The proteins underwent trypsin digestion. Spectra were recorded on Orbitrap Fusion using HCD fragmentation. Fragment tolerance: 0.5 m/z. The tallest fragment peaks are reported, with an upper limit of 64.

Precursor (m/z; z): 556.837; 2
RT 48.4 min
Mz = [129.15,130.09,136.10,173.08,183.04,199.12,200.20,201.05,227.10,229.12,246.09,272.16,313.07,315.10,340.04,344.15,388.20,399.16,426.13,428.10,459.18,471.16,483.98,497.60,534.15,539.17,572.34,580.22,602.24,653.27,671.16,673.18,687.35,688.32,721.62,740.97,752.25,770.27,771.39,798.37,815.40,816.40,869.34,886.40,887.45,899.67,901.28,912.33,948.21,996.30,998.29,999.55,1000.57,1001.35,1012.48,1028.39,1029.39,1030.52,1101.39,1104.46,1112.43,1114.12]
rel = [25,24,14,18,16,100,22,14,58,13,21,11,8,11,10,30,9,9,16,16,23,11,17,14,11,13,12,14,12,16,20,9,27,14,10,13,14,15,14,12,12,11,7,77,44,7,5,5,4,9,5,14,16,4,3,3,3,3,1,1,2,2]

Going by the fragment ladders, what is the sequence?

Taking the precursor at m/z 556.837 with its charge of 2+, we get a neutral mass of 1111.659 Da.

y series (read from the C-terminus; start 19.018, water plus a proton):
y 388.20: +369.18 = a gap, not read here
y 459.18: +70.98 = A
y 572.34: +113.16 = L/I
y 687.35: +115.01 = D
y 815.40: +128.05 = K/Q
y 886.40: +71.00 = A
y 999.55: +113.15 = L/I
The last y ion falls 113.12 short of MH+, which corresponds to L/I

b ions: N-terminus first, starting mass one proton (1.007):
b2 227.10: +226.09 = maybe E + P, or L/I + L/I; order not shown
b4 426.13: +199.03 = maybe A + K/Q; order not shown

Reading, N- to C-terminus: LLA(K/Q)DLA{369.18} (unresolved stretches are given as masses). Mass does not tell L from I, so L stands for either.

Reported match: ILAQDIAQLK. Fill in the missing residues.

The gap of 369.18 is QLK, calculated 369.238.
Whole peptide: calculated 1111.660 Da, measured 1111.659.

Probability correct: 0.99
Ions assigned: 199.12 a2+, 886.40 y8+, 227.10 b2+, 887.45 y8+ iso1, 344.15 y6++, 687.35 y6+, 459.18 y4+, 426.13 b4+, 688.32 y6+ iso1, 999.55 y9+, 572.34 y5+, 798.37 y7-NH3+, 815.40 y7+, 388.20 y3+, 869.34 y8-NH3+